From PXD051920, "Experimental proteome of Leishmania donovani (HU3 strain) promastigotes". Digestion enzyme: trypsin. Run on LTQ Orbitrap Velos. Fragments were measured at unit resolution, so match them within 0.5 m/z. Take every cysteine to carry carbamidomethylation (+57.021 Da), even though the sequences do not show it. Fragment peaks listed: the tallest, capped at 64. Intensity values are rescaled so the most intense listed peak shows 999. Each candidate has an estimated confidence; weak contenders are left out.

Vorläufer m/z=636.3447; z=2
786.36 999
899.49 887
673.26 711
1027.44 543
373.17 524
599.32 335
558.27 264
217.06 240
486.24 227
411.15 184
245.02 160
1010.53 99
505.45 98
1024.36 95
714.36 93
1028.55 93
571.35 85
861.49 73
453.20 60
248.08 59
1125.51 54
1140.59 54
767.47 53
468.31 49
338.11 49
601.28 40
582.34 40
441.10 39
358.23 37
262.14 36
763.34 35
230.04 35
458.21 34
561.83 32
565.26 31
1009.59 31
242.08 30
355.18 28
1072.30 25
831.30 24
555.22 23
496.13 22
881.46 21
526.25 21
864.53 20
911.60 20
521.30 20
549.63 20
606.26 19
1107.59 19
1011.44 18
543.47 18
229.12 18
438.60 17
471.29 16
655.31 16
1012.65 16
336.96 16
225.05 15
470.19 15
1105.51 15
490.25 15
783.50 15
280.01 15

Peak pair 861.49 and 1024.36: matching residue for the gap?
The observed gap, 162.87, agrees with the residue mass of tyrosine (Y), 163.06.

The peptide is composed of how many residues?
Residue count: 10.

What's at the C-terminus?
That is lysine (K).

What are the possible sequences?
#1 MLQILDFYTK, high

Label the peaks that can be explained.
a2 at 217.06 | y2-H2O at 230.04 | b2 at 245.02 | y2 at 248.08 | b3-H2O at 355.18 | b3 at 373.17 | y3 at 411.15 | a4 at 458.21 | b4-H2O at 468.31 | b4 at 486.24 | y8-H2O^2 at 505.45 | y4 at 558.27 | b5-NH3 at 582.34 | b5 at 599.32 | y5-H2O at 655.31 | y5 at 673.26 | b6 at 714.36 | y6 at 786.36 | b7 at 861.49 | y7-H2O at 881.46 | y7 at 899.49 | y8-H2O at 1009.59 | y8-NH3 at 1010.53 | y8-NH3 iso1 at 1011.44 | b8 at 1024.36 | y8 at 1027.44 | y8 iso1 at 1028.55 | b9 at 1125.51 | y9 at 1140.59